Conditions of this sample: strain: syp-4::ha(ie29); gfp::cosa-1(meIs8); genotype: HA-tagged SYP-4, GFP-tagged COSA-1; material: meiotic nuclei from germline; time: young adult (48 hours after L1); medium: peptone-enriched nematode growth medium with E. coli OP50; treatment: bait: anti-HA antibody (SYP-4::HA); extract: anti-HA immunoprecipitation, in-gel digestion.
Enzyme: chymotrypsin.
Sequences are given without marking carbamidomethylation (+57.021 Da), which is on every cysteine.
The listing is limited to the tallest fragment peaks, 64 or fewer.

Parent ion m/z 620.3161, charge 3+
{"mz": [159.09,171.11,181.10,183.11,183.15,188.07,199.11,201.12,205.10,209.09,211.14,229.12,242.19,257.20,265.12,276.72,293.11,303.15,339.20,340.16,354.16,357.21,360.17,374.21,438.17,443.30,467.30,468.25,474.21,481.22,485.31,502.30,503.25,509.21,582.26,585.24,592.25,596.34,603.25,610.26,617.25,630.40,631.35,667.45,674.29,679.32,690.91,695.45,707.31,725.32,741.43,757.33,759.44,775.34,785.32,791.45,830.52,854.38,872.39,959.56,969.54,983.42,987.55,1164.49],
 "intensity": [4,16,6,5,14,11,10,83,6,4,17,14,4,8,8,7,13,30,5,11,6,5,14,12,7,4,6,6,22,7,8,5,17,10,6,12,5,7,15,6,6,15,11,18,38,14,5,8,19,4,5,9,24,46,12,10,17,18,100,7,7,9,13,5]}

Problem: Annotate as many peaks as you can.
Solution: {"y2": 303.15, "y3": 360.17, "y4": 474.21, "y5": 603.25, "y6": 674.29, "y7": 775.34, "y8": 872.39, "y10": 1164.49, "b2": 229.12, "b3": 357.21, "b4": 485.31, "b6": 695.45, "b8": 987.55, "y5-18": 585.24, "y7-18": 757.33, "y8-18": 854.38, "y9-18": 983.42, "b3-18": 339.20, "b4-18": 467.30, "b8-18": 969.54, "a2": 201.12, "a6": 667.45, "a8": 959.56, "PT-28 internal": 171.11, "PT-18 internal": 181.10, "PI-28 internal": 183.15, "PT internal": 199.11, "PI internal": 211.14, "LK internal": 242.19, "KK internal": 257.20, "YE-28 internal": 265.12, "YE internal": 293.11, "PIY internal": 374.21, "ENGH internal": 438.17, "KPIY internal": 502.30, "PIYE internal": 503.25}

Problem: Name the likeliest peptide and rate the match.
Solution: DLKKPIYEPTAENGHF (99%)

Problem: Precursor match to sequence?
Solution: A theoretical m/z of 620.3160 puts the error at +0.2 ppm.

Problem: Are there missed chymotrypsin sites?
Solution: The sequence shows 2: after L2 and Y7.